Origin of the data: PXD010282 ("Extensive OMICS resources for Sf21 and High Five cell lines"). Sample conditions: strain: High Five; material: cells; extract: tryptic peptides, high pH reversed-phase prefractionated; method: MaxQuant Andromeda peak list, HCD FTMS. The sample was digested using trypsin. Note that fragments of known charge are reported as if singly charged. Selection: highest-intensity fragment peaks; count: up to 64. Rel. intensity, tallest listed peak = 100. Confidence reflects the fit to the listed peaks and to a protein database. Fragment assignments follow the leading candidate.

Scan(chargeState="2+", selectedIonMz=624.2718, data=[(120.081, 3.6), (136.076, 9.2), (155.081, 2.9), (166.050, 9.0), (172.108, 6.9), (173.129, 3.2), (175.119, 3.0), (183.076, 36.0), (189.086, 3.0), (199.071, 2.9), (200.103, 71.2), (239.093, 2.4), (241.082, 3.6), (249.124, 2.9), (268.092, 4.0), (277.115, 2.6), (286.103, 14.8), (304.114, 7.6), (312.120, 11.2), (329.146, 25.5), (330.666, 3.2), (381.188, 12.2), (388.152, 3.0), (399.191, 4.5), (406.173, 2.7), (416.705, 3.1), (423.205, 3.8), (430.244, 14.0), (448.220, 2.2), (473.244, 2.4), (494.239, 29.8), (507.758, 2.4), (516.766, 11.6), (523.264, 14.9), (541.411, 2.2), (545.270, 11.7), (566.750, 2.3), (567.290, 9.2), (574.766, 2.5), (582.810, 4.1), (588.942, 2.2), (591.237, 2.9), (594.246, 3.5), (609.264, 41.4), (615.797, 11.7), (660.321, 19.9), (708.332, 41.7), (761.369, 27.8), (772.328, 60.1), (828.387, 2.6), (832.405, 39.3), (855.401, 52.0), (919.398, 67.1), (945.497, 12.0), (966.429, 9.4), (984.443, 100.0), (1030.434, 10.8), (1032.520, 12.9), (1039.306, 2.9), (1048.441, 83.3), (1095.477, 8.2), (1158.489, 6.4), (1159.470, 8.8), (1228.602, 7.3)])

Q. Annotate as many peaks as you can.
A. 984.44 y8-CH4SO+ | 1048.44 y8+ | 200.10 b2+ | 919.40 y7+ | 772.33 y6+ | 855.40 y7-CH4SO+ | 708.33 y6-CH4SO+ | 609.26 y5+ | 183.08 b2-NH3+ | 494.24 y4+ | 329.15 b3+ | 430.24 y4-CH4SO+ | 545.27 y5-CH4SO+ | 312.12 b3-NH3+ | 1030.43 y8-H2O+ | 136.08 imm(Y) | 1159.47 y9-NH3+ | 172.11 a2+ | 1158.49 y9-H2O+ | 423.21 y3+ | 120.08 imm(F) | 175.12 y1+ | 406.17 y3-NH3+

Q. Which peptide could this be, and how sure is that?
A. AQEFYDAM[+15.9949]TR, probability 99%

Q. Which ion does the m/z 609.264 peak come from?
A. That peak, m/z 609.264, is y5+: the last 5 residues (DAMTR), charge 1+.

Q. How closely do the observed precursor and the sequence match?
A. Referenced to the computed m/z of 624.2717, the error is +0.2 ppm.

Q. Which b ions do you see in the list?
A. b2 and b3.